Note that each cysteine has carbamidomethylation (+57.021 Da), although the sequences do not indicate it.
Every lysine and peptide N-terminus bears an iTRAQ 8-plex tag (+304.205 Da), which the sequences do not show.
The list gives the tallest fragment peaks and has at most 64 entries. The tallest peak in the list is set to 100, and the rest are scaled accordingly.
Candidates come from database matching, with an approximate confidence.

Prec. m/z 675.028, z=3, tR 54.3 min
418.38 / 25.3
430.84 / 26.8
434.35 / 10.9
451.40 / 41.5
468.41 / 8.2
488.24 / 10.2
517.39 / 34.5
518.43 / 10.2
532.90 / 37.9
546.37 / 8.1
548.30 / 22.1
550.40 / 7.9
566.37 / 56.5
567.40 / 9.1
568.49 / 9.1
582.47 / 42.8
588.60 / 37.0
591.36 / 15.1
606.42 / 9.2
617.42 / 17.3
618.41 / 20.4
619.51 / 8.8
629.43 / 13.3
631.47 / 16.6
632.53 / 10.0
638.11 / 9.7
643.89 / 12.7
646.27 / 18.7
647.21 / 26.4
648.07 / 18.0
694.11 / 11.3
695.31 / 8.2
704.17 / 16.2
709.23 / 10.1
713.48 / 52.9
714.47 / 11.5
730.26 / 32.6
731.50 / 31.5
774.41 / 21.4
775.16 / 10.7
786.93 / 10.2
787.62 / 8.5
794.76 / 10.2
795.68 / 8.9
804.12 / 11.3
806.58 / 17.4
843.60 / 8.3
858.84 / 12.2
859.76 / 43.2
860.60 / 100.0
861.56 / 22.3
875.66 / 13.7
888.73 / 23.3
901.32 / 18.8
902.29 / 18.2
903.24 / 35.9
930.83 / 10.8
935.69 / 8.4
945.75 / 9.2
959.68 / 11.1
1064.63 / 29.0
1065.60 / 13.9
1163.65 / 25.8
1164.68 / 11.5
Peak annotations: 451.40: y1+ +K, 566.37: y2+ +D, 713.48: y3+ +M[Oxidation], 860.60: y4+ +F, 430.84: y4++, 959.68: y5+ +V, 418.38: b1+ +L, 517.39: b2+ +V, 588.60: b3+ +A, 806.58: b5+ +AM[Oxidation], 468.41: b6++ +E, 1064.63: b7+ +E, 532.90: b7++, 1163.65: b8+ +V, 582.47: b8++, 786.93: b11++ +FM[Oxidation]D, 434.35: y1-NH3+, 631.47: a4+, 518.43: b2+ isotope, 567.40: y2+ isotope, 714.47: y3+ isotope, 861.56: y4+ isotope, 1065.60: b7+ isotope, 1164.68: b8+ isotope
Best match: LVAAM[Oxidation]EEVFM[Oxidation]DK
Posterior probability: 99%
Alternative assignments: -
Formula: C75[13C]14H147N19[15N]2O27S2; Theoretical neutral mass: 2022.0627 Da; Backbone bonds with an ion: 10 of 11; From protein: Deubiquitinating protein VCPIP1 (Vcpip1, Q8CF97)

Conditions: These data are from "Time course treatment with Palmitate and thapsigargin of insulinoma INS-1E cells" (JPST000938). The biological material was derived from Rattus rattus. Sample conditions: material: INS-1E insulinoma cells; strain: INS-1E. Digestion protease: trypsin. Instrument: LTQ Orbitrap Velos, CID. Fragment tolerance: 0.5 m/z.